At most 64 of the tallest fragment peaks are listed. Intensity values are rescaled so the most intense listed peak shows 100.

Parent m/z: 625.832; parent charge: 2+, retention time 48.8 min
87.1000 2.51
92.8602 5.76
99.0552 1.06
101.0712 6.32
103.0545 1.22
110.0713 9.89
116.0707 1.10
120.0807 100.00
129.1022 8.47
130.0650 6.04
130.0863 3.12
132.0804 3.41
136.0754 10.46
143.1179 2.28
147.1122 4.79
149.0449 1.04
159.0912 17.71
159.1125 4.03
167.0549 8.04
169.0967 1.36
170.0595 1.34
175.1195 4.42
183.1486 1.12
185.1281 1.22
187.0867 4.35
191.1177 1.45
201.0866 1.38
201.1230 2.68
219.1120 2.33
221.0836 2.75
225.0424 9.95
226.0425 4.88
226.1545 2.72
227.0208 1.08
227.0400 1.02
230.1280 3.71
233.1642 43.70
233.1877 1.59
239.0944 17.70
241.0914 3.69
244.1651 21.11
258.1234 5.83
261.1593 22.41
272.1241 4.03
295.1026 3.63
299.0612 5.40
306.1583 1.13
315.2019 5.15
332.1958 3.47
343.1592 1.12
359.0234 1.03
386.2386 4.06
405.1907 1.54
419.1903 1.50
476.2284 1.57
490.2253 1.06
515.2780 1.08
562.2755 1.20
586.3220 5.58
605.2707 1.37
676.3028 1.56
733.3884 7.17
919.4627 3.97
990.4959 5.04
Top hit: FLAWFAQ[+0.9840]AAPK - 0.99
Modified residues: deamidation on Q7
Theoretical neutral mass: 1249.6495 Da
Share of listed intensity explained: 68%
Bonds covered: 9 of 10
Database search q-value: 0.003
Order not fixed by the main ion series: F1-L2
Peak assignments: {"y1 +K": 147.1122, "y2 +P": 244.1651, "y3 +A": 315.2019, "y4 +A": 386.2386, "y5 +Q[+0.9840]": 515.2780, "y6 +A": 586.3220, "y7 +F": 733.3884, "y8 +W": 919.4627, "y9 +A": 990.4959, "b2 +FL": 261.1593, "b3 +A": 332.1958, "y1-H2O": 129.1022, "y1-NH3": 130.0863, "y2-H2O": 226.1545, "a2": 233.1642, "int. AP": 169.0967, "int. LA": 185.1281, "int. FA-CO": 191.1177, "int. AQ[+0.9840]": 201.0866, "int. FA": 219.1120, "int. AW-CO": 230.1280, "int. AW": 258.1234, "int. AQ[+0.9840]A": 272.1241, "int. AQ[+0.9840]AA": 343.1592, "int. AWF": 405.1907, "int. FAQ[+0.9840]A": 419.1903, "int. AWFA": 476.2284, "immonium F": 120.0807, "immonium W": 159.0912}

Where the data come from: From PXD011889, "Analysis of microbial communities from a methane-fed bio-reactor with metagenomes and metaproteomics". Urea lysis with sonication, reduction/alkylation, two-step trypsin digestion, high-pH reverse-phase fractionation pooled into four fractions; nanoLC (EASY-nLC 1000) C18 gradient, NSI, Q Exactive Plus data-dependent MS/MS (top 20). Sample details: organism: bioreactor microbial community (Methylocystis, Pseudoxanthomonas, Meiothermus); treatment: methane with selenate as electron acceptor. Protease used: trypsin. Tandem mass spectra were obtained on Q Exactive Plus by means of HCD fragmentation.